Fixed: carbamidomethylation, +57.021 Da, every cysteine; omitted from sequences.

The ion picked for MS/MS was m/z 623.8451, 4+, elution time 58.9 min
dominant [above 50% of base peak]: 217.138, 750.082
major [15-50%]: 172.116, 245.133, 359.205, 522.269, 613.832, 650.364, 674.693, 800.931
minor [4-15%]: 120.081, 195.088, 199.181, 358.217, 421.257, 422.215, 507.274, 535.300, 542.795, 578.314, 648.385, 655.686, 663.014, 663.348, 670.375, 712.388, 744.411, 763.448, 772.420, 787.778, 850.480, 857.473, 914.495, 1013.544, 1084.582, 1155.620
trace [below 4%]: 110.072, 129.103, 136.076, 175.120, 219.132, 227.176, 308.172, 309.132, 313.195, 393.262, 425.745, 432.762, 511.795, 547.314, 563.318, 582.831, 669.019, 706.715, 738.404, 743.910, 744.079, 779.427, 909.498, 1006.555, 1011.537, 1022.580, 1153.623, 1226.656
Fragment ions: 110.072 (imm(H)), 120.081 (imm(F)), 136.076 (imm(Y)), 175.120 (y1), 195.088 (internal GH), 199.181 (internal IL-CO), 217.138 (a2), 227.176 (internal IL), 245.133 (b2), 308.172 (internal LGH), 309.132 (internal GHN), 358.217 (b3), 359.205 (y3), 421.257 (internal LLGH), 422.215 (internal LGHN), 425.745 (y7^2), 507.274 (y8^2), 522.269 (y4), 542.795 (y9^2), 578.314 (y10^2), 613.832 (y11^2), 650.364 (y5), 655.686 (y18^3), 670.375 (y12^2), 674.693 (y19^3), 712.388 (y20^3), 743.910 (y13^2), 744.411 (b21^3), 750.082 (y21^3), 763.448 (y6), 772.420 (y14^2), 779.427 (b7), 787.778 (y22^3), 800.931 (y15^2), 850.480 (y7), 857.473 (y16^2), 914.495 (y17^2), 1006.555 (b10), 1011.537 (y19^2), 1013.544 (y8), 1084.582 (y9), 1153.623 (b11), 1155.620 (y10), 1226.656 (y11)
Top hit: MILLGHNLGGFLAAAYSLKYPSR (99%)
Modified residues: none | Calculated mass: 2491.3410 Da | Precursor error: +4.1 ppm | Explained intensity: 84% | Cleavages seen: 22 of 22 | Protein: 1-acylglycerol-3-phosphate O-acyltransferase ABHD5 (ABHD5, Q8WTS1) | Precursor neutral mass: 2491.351 Da | Order not fixed by the main ion series: none

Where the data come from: organism=Homo sapiens. The peptides come from proteins digested with trypsin. Fragmentation: HCD.